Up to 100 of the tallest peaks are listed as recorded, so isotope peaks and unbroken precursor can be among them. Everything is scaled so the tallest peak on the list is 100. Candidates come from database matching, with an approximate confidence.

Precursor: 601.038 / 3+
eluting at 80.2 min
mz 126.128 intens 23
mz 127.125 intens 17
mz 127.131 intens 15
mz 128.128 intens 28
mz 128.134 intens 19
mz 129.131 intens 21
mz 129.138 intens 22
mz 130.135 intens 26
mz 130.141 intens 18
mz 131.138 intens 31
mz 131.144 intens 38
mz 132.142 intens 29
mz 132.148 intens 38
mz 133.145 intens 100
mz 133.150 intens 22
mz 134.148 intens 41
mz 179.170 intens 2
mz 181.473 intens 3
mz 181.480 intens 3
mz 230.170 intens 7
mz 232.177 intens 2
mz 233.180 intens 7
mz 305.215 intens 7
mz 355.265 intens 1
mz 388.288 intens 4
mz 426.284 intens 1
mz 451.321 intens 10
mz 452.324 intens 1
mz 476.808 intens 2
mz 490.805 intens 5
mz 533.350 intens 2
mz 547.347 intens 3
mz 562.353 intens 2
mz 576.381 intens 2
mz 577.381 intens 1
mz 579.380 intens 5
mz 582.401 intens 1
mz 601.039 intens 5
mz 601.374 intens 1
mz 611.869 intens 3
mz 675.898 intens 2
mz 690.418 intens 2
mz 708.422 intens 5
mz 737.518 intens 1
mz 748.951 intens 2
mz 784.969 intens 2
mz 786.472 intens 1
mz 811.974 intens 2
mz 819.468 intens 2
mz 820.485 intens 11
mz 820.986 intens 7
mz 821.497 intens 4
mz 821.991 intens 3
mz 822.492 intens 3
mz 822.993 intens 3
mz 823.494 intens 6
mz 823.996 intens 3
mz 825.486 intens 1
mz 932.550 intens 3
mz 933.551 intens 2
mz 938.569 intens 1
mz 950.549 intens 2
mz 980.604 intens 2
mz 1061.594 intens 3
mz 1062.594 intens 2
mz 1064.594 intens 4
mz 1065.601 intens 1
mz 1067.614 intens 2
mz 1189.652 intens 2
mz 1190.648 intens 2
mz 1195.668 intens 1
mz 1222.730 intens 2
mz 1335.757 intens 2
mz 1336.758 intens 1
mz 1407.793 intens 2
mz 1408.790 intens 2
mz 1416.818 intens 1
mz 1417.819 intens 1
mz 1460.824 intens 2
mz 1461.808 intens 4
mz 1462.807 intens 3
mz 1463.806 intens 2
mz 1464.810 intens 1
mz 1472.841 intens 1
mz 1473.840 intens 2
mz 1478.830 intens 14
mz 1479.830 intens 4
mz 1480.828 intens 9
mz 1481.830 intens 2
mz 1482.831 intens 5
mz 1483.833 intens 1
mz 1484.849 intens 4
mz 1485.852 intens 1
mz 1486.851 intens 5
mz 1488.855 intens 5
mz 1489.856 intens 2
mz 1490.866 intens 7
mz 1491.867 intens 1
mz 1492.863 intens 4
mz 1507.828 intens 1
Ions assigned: 451.32 (y1), 579.38 (y2), 708.42 (y3), 950.55 (y5), 1064.59 (y6), 737.52 (b1), 426.28 (b2^2), 980.60 (b3), 490.81 (b3^2), 547.35 (b4^2), 1222.73 (b5), 611.87 (b5^2), 675.90 (b6^2), 562.35 (y2-17), 690.42 (y3-18), 601.04 (precursor^3), 305.22 (cleaved tag), 126.13 (reporter), 127.13 (reporter), 127.13 (reporter), 128.13 (reporter), 128.13 (reporter), 129.13 (reporter), 129.14 (reporter), 130.14 (reporter), 130.14 (reporter), 131.14 (reporter), 131.14 (reporter), 132.14 (reporter), 132.15 (reporter), 133.15 (reporter), 133.15 (reporter), 134.15 (reporter), 452.32 (y1+i), 601.37 (precursor^3+i), 1065.60 (y6+i)
Best match: [TMTpro]-K[TMTpro]NELEQK[TMTpro]
Probability correct: 98%
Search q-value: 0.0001 | Neutral mass: 1800.092 Da

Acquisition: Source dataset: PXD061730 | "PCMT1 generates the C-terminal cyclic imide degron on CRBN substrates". Species listed for the study: Homo sapiens and Mus musculus. Sample details: run type: fraction series; material: hippocampus; tmt channels: wild type and Crbn knockout mice (4 each); fraction: 7. The enzyme used for digestion was trypsin. Fragment spectra were generated by HCD and measured on Orbitrap Eclipse.